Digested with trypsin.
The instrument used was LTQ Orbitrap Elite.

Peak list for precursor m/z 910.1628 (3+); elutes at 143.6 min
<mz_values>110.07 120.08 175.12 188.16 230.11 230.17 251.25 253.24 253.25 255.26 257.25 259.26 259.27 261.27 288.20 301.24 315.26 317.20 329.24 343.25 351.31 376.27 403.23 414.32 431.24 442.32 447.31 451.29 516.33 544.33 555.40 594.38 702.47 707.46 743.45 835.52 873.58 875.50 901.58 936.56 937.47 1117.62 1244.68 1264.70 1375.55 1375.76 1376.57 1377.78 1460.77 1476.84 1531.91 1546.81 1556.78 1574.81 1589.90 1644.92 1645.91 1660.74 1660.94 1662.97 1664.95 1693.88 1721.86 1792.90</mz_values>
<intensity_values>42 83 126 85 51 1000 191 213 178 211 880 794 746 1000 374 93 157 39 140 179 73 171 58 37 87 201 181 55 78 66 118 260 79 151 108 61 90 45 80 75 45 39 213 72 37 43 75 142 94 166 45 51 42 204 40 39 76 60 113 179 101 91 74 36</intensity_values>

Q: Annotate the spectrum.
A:
m/z 376.27: y1 +K(+229.16)
m/z 447.31: y2 +A
m/z 594.38: y3 +F
m/z 707.46: y4 +L
m/z 835.52: y5 +Q
m/z 936.56: y6 +T
m/z 317.20: b1 +(+229.16)-S
m/z 431.24: b2 +N
m/z 544.33: b3 +I
m/z 901.58: b4 +K(+229.16)
m/z 451.29: b4++
m/z 1460.77: b9
m/z 1574.81: b10 +N
m/z 1792.90: b12 +FA
m/z 516.33: a3
m/z 120.08: Imm-F
m/z 230.17: cleaved tag

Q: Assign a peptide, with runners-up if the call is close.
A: (+229.16)-SNIK(+229.16)PMDESNFATQLFAK(+229.16) - high
Probably co-isolated: (+229.16)-IVLFIEK(+229.16)DDIR, charge 2, m/z 910.05; its peaks: y1 175.12, y2 288.20, y3 403.23, b2 442.32, b3 555.40, b4 702.47, y8 1264.70, y9 1377.78, y10 1476.84, b9 1531.91